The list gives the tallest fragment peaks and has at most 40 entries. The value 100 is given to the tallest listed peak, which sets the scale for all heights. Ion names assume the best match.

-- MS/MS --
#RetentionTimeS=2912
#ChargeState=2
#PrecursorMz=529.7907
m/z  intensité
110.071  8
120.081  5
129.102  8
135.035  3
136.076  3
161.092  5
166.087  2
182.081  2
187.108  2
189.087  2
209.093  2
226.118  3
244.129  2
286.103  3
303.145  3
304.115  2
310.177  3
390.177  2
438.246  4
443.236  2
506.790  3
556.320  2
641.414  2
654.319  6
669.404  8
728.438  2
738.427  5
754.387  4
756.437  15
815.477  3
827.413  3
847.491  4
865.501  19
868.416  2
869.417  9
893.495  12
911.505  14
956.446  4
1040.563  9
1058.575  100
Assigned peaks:
y1: 166.087
y2: 303.145
y3: 390.177
b4: 443.236
b5: 556.320
b6: 669.404
b7: 756.437
b8: 893.495
b7-H2O: 738.427
b8-H2O++: 438.246
a6: 641.414
a7: 728.438
a8: 865.501
prec: 1058.575
H immonium: 110.071
F immonium: 120.081
Best match: ATNRIISHF
Estimated confidence: high, 99%
Chemical formula: C47H75N15O13
Backbone bonds with an ion: 5 of 8
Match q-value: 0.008
Source protein: Activating signal cointegrator 1 complex subunit 3 (ASCC3, Q8N3C0)
Protein positions: 133-141
Species: Homo sapiens
Precursor neutral mass: 1057.567 Da

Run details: Sample organism: Homo sapiens. Sample details: material: primary tumor tissue (colon); clinical group: colorectal adenocarcinoma; extract: HLA class I peptides (W6/32 immunoprecipitation). Enzyme field: none; sample not digested. Instrument: Orbitrap Ascend.